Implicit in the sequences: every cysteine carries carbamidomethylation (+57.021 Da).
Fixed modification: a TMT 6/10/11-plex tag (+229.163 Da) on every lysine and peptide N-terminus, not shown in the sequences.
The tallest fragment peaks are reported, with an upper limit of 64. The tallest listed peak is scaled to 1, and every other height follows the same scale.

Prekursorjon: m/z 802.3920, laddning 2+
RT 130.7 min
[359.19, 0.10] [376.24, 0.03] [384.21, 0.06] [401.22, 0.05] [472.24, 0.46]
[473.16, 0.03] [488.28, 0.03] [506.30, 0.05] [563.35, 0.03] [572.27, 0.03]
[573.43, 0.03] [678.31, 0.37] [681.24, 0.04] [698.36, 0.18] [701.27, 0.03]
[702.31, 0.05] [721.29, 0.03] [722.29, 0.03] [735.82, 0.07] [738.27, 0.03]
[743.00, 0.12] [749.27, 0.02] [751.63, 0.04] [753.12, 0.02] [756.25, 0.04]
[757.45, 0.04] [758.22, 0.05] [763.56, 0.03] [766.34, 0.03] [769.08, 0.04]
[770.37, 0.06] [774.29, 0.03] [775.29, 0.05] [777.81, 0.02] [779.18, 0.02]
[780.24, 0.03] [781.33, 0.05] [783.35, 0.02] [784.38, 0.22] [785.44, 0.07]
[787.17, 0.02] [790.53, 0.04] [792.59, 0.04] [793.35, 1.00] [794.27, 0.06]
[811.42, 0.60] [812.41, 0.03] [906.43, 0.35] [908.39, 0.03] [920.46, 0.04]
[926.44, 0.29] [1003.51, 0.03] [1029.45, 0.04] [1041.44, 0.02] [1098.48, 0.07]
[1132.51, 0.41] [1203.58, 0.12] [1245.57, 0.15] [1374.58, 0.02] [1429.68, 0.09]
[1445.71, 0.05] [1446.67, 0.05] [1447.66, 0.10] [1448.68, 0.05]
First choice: EFGDDIPEAPER, 99%
Elemental formula: C67[13C]4H107N16[15N]O25
Explained intensity: 56%
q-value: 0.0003
Annotation: y3 = 401.22 | y4 = 472.24 | y6 = 698.36 | y7 = 811.42 | y8 = 926.44 | y9 = 1041.44 | y10 = 1098.48 | y11 = 1245.57 | b1 = 359.19 | b2 = 506.30 | b3 = 563.35 | b4 = 678.31 | b6 = 906.43 | b7 = 1003.51 | b8 = 1132.51 | b9 = 1203.58 | b11 = 1429.68 | y3-NH3 = 384.21 | y6-NH3 = 681.24 | y8-H2O = 908.39 | b2-H2O = 488.28 | b5-H2O = 775.29 | y4+i = 473.16 | y7+i = 812.41

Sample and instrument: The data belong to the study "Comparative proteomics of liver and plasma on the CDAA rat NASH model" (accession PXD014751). Sampled organism(s): Rattus norvegicus. Experimental condition: strain: Han Wistar (RjHan:WI); time: 12 weeks on diet; diet: CDAA and CSAA animals mixed in one TMT plex. The enzyme used for digestion was trypsin. Acquisition: CID on Orbitrap Fusion Lumos. Fragment tolerance: 0.5 m/z.